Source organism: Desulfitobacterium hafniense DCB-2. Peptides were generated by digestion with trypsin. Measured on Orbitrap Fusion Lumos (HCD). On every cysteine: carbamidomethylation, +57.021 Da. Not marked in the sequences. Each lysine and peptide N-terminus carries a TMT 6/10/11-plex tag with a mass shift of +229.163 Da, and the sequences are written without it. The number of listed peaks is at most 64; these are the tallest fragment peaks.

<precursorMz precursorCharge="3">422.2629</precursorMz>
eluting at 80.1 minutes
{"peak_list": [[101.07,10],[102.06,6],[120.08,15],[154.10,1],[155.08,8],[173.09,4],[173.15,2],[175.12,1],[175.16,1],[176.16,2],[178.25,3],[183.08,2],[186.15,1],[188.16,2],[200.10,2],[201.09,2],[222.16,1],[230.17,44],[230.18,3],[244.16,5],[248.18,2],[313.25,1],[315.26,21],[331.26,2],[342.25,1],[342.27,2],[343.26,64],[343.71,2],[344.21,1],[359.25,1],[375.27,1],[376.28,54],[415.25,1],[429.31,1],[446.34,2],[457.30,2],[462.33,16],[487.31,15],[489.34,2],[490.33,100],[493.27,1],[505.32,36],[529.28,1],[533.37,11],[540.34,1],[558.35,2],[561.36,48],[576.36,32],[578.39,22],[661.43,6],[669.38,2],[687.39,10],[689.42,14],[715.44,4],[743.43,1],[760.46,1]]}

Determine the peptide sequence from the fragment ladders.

The precursor's neutral mass is 1263.767 Da, given m/z 422.2629 and charge 3+.

y-ion series, C-terminus onward, starting at 19.018 (water plus a proton):
y1 376.28: +357.26 = K(+229.16)
y2 505.32: +129.04 = E
y3 576.36: +71.04 = A
Mass difference, last y ion to MH+: 688.41 = a gap of unknown composition

b ions, from the N-terminus, starting at a proton (1.007):
b1 343.26: +342.25 = L/I with the terminal +229.16
b2 490.33: +147.07 = F
b3 561.36: +71.03 = A
b4 689.42: +128.06 = Q
b5 760.46: +71.04 = A
From the last b ion to the whole peptide (MH+, less water): 486.30 = a mass that would fit E + K(+229.16)

It matches LFAQAEK, which is 1263.759 Da by calculation. Caveat: nothing in these steps tells L from I.

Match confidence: 0.98
Assigned peaks: 490.33 [b(2)]; 343.26 [b(1)]; 376.28 [y(1)]; 561.36 [b(3)]; 230.17 [cleaved tag]; 505.32 [y(2)]; 576.36 [y(3)]; 315.26 [a(1)]; 462.33 [a(2)]; 487.31 [y(2)-H2O]; 120.08 [immonium F]; 689.42 [b(4)]; 533.37 [a(3)]; 687.39 [y(4)-NH3]; 101.07 [immonium Q]; 102.06 [immonium E]; 661.43 [a(4)]; 244.16 [y(2)-H2O++]; 173.09 [internal-AE-CO]; 200.10 [internal-AQ]; 183.08 [internal-AE-H2O]; 558.35 [y(3)-H2O]; 343.71 [y(4)-H2O++]; 201.09 [internal-AE]; 760.46 [b(5)]; 359.25 [y(1)-NH3]; 743.43 [b(5)-NH3]